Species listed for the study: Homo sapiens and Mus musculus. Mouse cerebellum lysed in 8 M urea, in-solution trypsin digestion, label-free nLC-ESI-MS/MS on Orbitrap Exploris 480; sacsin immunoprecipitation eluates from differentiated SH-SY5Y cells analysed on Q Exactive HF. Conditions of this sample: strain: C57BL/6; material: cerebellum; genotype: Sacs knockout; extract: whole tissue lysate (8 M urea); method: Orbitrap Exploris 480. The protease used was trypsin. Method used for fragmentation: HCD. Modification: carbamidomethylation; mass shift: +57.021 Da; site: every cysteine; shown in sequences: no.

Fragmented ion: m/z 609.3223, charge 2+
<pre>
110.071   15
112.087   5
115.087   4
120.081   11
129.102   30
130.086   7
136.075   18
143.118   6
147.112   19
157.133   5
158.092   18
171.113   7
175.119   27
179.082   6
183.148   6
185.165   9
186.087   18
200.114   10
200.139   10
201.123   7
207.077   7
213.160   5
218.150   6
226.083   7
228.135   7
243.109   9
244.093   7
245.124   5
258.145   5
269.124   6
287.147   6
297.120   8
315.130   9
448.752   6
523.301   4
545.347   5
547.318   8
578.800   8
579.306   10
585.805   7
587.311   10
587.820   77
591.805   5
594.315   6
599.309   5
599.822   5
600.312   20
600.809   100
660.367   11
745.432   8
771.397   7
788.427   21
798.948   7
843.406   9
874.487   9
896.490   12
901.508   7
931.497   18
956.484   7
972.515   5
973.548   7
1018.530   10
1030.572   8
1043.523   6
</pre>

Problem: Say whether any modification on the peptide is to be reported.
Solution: Yes. The peptide carries the following: carbamylation on the N-terminus.

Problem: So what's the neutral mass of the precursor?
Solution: From (m/z − 1.00728) × 2 we get 1216.630 Da.

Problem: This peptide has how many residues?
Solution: A total of 10 residues.

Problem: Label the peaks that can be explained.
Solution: {"175.12": "y1 +R", "547.32": "y5", "931.50": "y8 +PTW", "1018.53": "y9 +S", "200.11": "b1 +[Carbamyl]-R", "287.15": "b2 +S", "843.41": "b7", "956.48": "b8 +L", "1043.52": "b9 +S", "158.09": "y1-NH3", "245.12": "y2-NH3", "600.31": "precursor-H2O²⁺", "600.81": "precursor-NH3²⁺", "112.09": "Imm-R-NH3"}

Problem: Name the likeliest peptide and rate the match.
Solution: [Carbamyl]-RSPTWTALSR [0.85]

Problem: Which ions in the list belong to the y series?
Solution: y1, y5, y8 and y9.

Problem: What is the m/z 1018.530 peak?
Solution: m/z 1018.530 corresponds to y9, i.e. the last 9 residues (SPTWTALSR), charge 1+.

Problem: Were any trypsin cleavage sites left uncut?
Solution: The peptide has 1, after R1.

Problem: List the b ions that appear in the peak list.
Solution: b1, b2, b7, b8 and b9.